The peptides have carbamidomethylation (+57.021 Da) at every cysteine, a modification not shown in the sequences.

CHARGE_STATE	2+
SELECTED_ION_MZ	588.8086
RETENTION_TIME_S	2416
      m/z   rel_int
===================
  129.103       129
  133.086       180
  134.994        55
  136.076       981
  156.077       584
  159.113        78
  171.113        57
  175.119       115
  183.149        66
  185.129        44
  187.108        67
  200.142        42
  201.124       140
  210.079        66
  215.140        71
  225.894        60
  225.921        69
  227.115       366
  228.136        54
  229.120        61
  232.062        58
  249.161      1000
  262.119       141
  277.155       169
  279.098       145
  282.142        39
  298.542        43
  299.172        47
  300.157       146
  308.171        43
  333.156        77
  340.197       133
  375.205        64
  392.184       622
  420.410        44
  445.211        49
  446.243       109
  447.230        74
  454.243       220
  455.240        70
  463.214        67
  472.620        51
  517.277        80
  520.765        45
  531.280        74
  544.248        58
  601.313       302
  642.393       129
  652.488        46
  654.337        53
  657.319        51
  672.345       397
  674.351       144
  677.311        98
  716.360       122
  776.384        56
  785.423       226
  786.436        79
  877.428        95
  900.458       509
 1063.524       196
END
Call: IYDLAFNLAH
Confidence: 0.99
Molecular formula: C56H81N13O15
Bonds covered: 9 of 9
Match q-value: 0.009
Observed mass: 1175.603 Da
Cleavage: one end was not made by the enzyme
Fragment ions: 156.077 = y1, 227.115 = y2, 340.197 = y3, 454.243 = y4, 601.313 = y5, 672.345 = y6, 785.423 = y7, 900.458 = y8, 1063.524 = y9, 277.155 = b2, 392.184 = b3, 249.161 = a2, 185.129 = internal-LA, 200.142 = internal-NL-28, 201.124 = internal-DL-28, 228.136 = internal-NL, 229.120 = internal-DL, 262.119 = internal-FN, 279.098 = internal-YD, 299.172 = internal-NLA, 300.157 = internal-DLA, 333.156 = internal-AFN, 375.205 = internal-FNL, 446.243 = internal-LAFN, 136.076 = Imm-Y

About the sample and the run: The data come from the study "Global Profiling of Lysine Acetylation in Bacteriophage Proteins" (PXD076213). Proteolytic enzyme: trypsin. MS/MS on Q Exactive HF, fragmentation by HCD.